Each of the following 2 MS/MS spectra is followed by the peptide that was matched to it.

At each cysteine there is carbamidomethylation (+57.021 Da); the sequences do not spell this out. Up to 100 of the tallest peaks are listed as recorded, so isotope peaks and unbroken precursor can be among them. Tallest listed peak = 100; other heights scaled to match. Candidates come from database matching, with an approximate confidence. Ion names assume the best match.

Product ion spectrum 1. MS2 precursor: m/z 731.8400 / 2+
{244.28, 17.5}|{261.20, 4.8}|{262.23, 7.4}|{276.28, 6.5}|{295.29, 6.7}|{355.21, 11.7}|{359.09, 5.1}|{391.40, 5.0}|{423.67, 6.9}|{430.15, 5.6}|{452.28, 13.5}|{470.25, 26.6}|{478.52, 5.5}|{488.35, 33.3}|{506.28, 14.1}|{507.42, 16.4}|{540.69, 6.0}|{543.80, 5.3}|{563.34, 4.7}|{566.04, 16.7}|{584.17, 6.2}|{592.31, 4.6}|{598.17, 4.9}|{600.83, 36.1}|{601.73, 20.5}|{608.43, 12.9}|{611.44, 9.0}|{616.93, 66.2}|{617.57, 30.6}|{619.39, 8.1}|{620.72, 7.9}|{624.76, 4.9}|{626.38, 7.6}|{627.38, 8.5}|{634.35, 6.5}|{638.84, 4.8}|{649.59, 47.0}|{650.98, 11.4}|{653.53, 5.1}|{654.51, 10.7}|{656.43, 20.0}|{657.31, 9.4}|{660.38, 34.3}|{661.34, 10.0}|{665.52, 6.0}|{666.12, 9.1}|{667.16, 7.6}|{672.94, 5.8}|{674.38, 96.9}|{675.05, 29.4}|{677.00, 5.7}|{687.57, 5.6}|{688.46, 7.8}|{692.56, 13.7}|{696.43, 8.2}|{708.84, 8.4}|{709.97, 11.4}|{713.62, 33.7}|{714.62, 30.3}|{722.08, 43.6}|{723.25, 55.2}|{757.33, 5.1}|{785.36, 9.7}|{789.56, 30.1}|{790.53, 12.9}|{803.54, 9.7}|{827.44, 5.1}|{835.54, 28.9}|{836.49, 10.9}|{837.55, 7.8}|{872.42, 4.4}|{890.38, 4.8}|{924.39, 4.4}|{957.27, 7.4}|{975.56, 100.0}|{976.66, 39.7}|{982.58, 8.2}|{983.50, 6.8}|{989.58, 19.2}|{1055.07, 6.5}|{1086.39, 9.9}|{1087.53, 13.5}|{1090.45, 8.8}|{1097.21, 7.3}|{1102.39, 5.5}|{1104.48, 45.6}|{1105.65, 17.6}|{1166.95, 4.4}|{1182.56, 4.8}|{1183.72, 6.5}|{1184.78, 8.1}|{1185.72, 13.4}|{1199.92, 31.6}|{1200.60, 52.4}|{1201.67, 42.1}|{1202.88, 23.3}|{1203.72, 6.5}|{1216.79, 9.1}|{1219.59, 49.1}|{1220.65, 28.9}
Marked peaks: {"244.28": "y2 +PK", "660.38": "y6", "789.56": "y7 +E", "975.56": "y8 +W", "1104.48": "y9 +E", "616.93": "y10++ +K", "359.09": "b3 +DDK", "674.38": "b5 +EW", "803.54": "b6 +E", "890.38": "b7 +S", "1090.45": "b9 +SI", "1219.59": "b10 +E", "1087.53": "y9-NH3", "470.25": "b4-H2O", "656.43": "b5-H2O", "785.36": "b6-H2O", "872.42": "b7-H2O", "488.35": "b4 or y8++", "723.25": "p-H2O++", "661.34": "y6 13C", "790.53": "y7 13C", "976.66": "y8 13C", "1105.65": "y9 13C", "1220.65": "b10 13C"}
Match: DDKEWESSIEPK [confident, 99%]
Mods: none
Observed mass: 1461.665 Da

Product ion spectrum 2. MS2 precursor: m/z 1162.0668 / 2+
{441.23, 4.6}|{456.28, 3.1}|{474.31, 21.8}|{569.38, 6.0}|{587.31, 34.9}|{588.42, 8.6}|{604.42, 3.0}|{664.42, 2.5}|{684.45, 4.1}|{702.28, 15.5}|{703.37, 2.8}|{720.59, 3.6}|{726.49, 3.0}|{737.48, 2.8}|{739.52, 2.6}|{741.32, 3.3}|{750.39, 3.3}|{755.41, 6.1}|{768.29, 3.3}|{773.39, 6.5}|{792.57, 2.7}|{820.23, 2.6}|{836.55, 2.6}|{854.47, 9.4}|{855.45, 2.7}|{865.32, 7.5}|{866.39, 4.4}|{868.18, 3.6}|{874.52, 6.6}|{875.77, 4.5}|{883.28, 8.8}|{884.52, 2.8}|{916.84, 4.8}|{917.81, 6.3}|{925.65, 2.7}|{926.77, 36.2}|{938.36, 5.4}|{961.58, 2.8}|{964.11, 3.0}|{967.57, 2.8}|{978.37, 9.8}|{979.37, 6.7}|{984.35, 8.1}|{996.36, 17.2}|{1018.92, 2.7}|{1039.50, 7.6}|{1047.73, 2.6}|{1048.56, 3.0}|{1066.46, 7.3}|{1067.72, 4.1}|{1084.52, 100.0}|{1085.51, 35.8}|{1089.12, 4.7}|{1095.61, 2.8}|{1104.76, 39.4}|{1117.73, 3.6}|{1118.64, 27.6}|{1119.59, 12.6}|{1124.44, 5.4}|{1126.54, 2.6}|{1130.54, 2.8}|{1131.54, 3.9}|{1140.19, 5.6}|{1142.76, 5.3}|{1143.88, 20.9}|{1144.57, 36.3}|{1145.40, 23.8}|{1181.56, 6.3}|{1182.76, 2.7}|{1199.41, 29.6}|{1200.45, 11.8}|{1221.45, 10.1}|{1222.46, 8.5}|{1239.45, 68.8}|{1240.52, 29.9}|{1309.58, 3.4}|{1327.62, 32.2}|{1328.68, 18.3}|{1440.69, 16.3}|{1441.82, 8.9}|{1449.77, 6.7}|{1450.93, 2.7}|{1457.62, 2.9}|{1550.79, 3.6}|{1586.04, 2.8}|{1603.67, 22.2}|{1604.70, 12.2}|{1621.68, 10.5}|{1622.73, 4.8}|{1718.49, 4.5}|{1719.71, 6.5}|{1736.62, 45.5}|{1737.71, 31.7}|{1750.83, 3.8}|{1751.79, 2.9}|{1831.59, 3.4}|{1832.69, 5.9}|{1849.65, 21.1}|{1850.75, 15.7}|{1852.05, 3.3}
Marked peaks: {"474.31": "y4", "587.31": "y5 +L", "773.39": "y7 +AD", "874.52": "y8 +T", "1084.52": "y10 +PL", "1199.41": "y11 +D", "1327.62": "y12 +K", "664.42": "y12++", "1440.69": "y13 +I", "1603.67": "y14 +Y", "1750.83": "y15 +F", "926.77": "y16++ +T", "984.35": "y17++ +D", "1104.76": "y19++ +LQ", "883.28": "b7", "996.36": "b8 +I", "1124.44": "b9 +K", "1239.45": "b10 +D", "1449.77": "b12 +PL", "1550.79": "b13 +T", "1621.68": "b14 +A", "1736.62": "b15 +D", "1849.65": "b16 +L", "1066.46": "y10-H2O", "1181.56": "y11-H2O", "1309.58": "y12-H2O", "865.32": "b7-H2O", "978.37": "b8-H2O", "1221.45": "b10-H2O", "1719.71": "b15-NH3", "702.28": "y6 or b6-H2O", "588.42": "y5 13C", "1085.51": "y10 13C", "1182.76": "y11-H2O 13C", "1200.45": "y11 13C", "1240.52": "b10 13C", "1328.68": "y12 13C", "1441.82": "y13 13C", "1450.93": "b12 13C", "1622.73": "b14 13C", "1737.71": "b15 13C", "1751.79": "y15 13C", "1850.75": "b16 13C"}
Match: DLQDTFYIKDPLTADLPDDK [confident, 99%]
Mods: none
Observed mass: 2322.119 Da

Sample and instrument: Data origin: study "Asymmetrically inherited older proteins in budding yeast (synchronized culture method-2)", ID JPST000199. Organism of origin: Saccharomyces cerevisiae. The study seeks yeast proteins whose older copies are preferentially retained by mother cells at division, which may contribute to replicative aging. Virgin G1 cells were grown through one synchronized cycle while newly synthesized proteins were labelled with stable-isotope amino acids; mother and daughter cells were then separated and their proteomes analysed in three datasets, each fractionated. Digestion was done with trypsin. Analysis was carried out on LTQ Orbitrap. MS2 resolution: low (0.5 m/z tolerance).